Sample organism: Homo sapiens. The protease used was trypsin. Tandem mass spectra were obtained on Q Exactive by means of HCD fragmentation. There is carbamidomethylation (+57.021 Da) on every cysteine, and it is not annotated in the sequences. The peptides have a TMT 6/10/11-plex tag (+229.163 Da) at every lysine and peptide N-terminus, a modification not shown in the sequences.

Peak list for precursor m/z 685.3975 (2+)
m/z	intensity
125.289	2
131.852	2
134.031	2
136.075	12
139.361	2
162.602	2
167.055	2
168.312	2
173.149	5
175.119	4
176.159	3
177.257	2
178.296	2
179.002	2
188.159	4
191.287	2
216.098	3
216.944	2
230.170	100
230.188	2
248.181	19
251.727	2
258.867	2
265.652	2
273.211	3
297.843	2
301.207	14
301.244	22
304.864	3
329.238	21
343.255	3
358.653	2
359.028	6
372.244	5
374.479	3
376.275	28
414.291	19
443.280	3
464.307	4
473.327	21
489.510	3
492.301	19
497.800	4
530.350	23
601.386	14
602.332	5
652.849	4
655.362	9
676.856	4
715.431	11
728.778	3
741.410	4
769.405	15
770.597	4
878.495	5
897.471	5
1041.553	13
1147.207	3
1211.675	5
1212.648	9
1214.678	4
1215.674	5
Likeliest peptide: VYYNAGPK (0.99)
Modifications: only the fixed ones
Molecular formula: C59[13C]8H102N12[15N]2O16
Mass error: -0.2 ppm
Bonds covered: 7 of 7
Source protein: Protein SCO2 homolog, mitochondrial (SCO2, O43819)
Protein positions: 207-214
Observed mass: 1368.780 Da
Peaks accounted for:
125.289	2	unassigned
131.852	2	unassigned
134.031	2	unassigned
136.075	12	imm Y
139.361	2	unassigned
162.602	2	unassigned
167.055	2	unassigned
168.312	2	unassigned
173.149	5	unassigned
175.119	4	unassigned
176.159	3	unassigned
177.257	2	unassigned
178.296	2	unassigned
179.002	2	unassigned
188.159	4	unassigned
191.287	2	unassigned
216.098	3	unassigned
216.944	2	unassigned
230.170	100	intact tag
230.188	2	unassigned
248.181	19	unassigned
251.727	2	unassigned
258.867	2	unassigned
265.652	2	unassigned
273.211	3	unassigned
297.843	2	unassigned
301.207	14	unassigned
301.244	22	a1
304.864	3	unassigned
329.238	21	b1
343.255	3	unassigned
358.653	2	unassigned
359.028	6	unassigned
372.244	5	unassigned
374.479	3	unassigned
376.275	28	y1
414.291	19	unassigned
443.280	3	unassigned
464.307	4	a2
473.327	21	y2
489.510	3	unassigned
492.301	19	b2
497.800	4	unassigned
530.350	23	y3
601.386	14	y4
602.332	5	unassigned
652.849	4	unassigned
655.362	9	b3
676.856	4	unassigned
715.431	11	y5
728.778	3	unassigned
741.410	4	a4
769.405	15	b4
770.597	4	unassigned
878.495	5	y6
897.471	5	b6
1041.553	13	y7
1147.207	3	unassigned
1211.675	5	unassigned
1212.648	9	unassigned
1214.678	4	unassigned
1215.674	5	unassigned